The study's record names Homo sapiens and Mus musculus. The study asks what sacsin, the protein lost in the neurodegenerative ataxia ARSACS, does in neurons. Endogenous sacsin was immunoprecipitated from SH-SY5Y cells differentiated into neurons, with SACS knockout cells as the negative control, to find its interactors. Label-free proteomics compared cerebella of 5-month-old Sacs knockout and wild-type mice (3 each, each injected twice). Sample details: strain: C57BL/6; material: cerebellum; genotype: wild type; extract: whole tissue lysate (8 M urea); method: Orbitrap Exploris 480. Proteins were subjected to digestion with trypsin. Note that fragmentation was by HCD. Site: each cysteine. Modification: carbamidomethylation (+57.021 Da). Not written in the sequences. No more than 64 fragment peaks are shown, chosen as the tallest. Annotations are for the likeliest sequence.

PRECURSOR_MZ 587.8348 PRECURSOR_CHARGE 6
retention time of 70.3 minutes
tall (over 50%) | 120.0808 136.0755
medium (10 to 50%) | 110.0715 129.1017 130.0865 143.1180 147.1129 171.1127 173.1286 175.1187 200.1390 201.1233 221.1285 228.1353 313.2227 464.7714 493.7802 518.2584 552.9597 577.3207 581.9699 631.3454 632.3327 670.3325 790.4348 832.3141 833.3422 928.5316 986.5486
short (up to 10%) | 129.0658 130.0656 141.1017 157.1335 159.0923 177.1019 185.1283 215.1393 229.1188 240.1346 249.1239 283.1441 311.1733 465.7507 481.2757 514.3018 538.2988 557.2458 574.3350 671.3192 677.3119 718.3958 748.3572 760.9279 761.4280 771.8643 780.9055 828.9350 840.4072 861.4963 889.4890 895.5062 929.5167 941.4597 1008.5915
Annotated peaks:
147.1129 → y1
577.3207 → y5
790.4348 → y7
889.4890 → y8
986.5486 → y9
493.7802 → y9^2
171.1127 → b2
228.1353 → b3
129.1017 → y1-18
130.0865 → y1-17
481.2757 → b6-18
143.1180 → a2
200.1390 → a3
311.1733 → int. PVN
120.0808 → immonium F
ID: IGGIGTVPVGRVETGVLKPGMVVTFAPVNVTTEVK, 0.60
Measured neutral mass: 3520.965 Da